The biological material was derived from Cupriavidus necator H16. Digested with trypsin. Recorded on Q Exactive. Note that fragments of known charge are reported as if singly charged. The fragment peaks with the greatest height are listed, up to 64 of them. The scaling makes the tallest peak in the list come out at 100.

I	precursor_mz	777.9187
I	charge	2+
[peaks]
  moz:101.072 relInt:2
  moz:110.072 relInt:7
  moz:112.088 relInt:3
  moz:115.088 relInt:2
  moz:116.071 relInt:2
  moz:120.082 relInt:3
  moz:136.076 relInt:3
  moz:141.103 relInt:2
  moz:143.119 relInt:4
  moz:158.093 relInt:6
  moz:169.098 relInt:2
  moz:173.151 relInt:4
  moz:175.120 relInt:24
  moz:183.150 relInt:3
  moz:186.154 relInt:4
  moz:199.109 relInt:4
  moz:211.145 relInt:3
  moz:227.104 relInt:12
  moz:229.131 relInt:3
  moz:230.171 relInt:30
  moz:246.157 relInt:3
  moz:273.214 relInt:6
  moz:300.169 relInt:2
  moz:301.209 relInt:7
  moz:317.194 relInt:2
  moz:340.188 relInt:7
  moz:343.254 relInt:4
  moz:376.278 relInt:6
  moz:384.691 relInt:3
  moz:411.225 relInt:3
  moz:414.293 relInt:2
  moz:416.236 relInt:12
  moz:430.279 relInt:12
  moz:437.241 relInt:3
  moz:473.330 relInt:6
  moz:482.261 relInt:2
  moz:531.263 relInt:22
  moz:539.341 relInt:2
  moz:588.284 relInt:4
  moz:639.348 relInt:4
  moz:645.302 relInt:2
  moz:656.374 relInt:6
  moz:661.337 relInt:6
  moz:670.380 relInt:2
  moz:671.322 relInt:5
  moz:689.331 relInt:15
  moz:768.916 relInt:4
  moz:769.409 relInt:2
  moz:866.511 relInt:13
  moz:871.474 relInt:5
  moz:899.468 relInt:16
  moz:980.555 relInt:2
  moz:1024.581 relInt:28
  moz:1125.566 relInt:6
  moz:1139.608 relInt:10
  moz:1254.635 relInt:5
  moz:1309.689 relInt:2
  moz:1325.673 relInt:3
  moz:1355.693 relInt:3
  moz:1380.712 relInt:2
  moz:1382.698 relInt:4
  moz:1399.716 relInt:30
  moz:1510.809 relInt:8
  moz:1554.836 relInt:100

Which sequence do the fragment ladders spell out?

Neutral precursor mass: 1553.823 Da, from m/z 777.9187 at charge 2+.

y series from the C-terminal end, starting value H2O + H+ (19.018):
y1 175.120: +156.102 = R
y2 246.157: +71.037 = A
y3 317.194: +71.037 = A
y4 430.279: +113.085 = L/I
y6 656.374: +226.095 = a gap consistent with E + P
y8 866.511: +210.137 = a gap consistent with L/I + P
y10 1024.581: +158.070 = a gap consistent with A + S, or G + T
y11 1139.608: +115.027 = D
y12 1254.635: +115.027 = D
Beyond the last y ion, up to the whole peptide (MH+): 300.20 = A with the terminal +229.16

With a proton (1.007) as the starting point, the b ladder from the N-terminus reads:
b1 301.209: +300.202 = A with the terminal +229.16
b2 416.236: +115.027 = D
b3 531.263: +115.027 = D
b4 588.284: +57.021 = G
b5 689.331: +101.047 = T
b7 899.468: +210.137 = a gap consistent with L/I + P
b9 1125.566: +226.098 = a gap consistent with E + P
b11 1309.689: +184.123 = a gap consistent with A + L/I
Gap from the last b ion to MH+ - H2O: 227.13 = a gap consistent with A + R, or L/I + N, or Q + V

Sequence with mass gaps: [TMT6plex]-ADDGT[210.137 Da][226.098 Da]LAAR. Leu and Ile weigh the same, so both are written L.

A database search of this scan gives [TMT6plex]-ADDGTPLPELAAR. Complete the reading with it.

210.137 = PL (calculated 210.137)
226.098 = PE (calculated 226.095)
Whole peptide: calculated 1553.825 Da, measured 1553.823.

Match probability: 99%
Fragment ions:
m/z 175.120: y1
m/z 246.157: y2
m/z 317.194: y3
m/z 430.279: y4
m/z 656.374: y6
m/z 866.511: y8
m/z 1024.581: y10
m/z 1139.608: y11
m/z 1254.635: y12
m/z 301.209: b1
m/z 416.236: b2
m/z 531.263: b3
m/z 588.284: b4
m/z 689.331: b5
m/z 899.468: b7
m/z 1125.566: b9
m/z 1309.689: b11
m/z 158.093: y1-NH3
m/z 229.131: y2-NH3
m/z 300.169: y3-NH3
m/z 639.348: y6-NH3
m/z 671.322: b5-H2O
m/z 273.214: a1
m/z 661.337: a5
m/z 871.474: a7
m/z 768.916: precursor-H2O 2+
m/z 769.409: precursor-NH3 2+
m/z 1554.836: precursor
m/z 183.150: int PL-CO
m/z 199.109: int TP
m/z 211.145: int PL
m/z 227.104: int PE
m/z 340.188: int LPE
m/z 411.225: int PELA
m/z 437.241: int PLPE
m/z 482.261: int PELAA
m/z 112.088: R-NH3 immonium
m/z 230.171: intact tag